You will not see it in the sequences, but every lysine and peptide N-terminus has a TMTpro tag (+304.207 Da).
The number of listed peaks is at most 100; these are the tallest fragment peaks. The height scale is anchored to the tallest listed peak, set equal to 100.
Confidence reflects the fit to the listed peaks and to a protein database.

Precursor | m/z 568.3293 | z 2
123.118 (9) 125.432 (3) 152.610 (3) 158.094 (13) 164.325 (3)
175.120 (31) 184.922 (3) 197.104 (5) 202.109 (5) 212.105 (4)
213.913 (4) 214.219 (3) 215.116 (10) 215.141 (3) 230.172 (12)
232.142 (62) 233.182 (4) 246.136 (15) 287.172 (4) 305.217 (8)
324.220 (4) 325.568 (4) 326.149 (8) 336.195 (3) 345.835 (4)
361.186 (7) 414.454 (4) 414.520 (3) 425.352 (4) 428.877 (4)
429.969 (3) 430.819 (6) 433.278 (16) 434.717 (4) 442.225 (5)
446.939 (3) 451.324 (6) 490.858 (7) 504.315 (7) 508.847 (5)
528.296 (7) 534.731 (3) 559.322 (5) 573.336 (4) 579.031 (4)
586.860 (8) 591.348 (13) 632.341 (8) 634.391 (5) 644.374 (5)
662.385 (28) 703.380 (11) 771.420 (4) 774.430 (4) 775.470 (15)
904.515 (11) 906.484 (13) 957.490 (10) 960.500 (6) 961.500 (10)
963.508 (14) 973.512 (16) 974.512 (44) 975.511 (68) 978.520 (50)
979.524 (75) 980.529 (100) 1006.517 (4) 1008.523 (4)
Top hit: QASALEGR
Confidence in the match: confident, 99%
Modifications: only the fixed ones
Calculated monoisotopic mass: 1134.6318 Da
Bond coverage: 7 of 7
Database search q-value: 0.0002
Protein: Exosome complex exonuclease RRP44 (Dis3, Q9CSH3)
Residues: 389-396
Observed mass: 1134.644 Da
Residues the ladder does not order: none
Fragment matches: y1 at 175.12 | y2 at 232.14 | y3 at 361.19 | y6 at 632.34 | y7 at 703.38 | b1 at 433.28 | b2 at 504.32 | b3 at 591.35 | b4 at 662.39 | b5 at 775.47 | b6 at 904.52 | y1-NH3 at 158.09 | y2-NH3 at 215.12 | b3-H2O at 573.34 | b4-H2O at 644.37 | a4 at 634.39 | precursor-H2O 2+ at 559.32 | tag ion at 305.22

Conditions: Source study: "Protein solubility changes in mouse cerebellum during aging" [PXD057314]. Source species: Mus musculus. Sample details: run type: fraction series; material: cerebellum; fraction: 42. Proteolytic enzyme: trypsin. Instrument and fragmentation method: Orbitrap Exploris 480, HCD.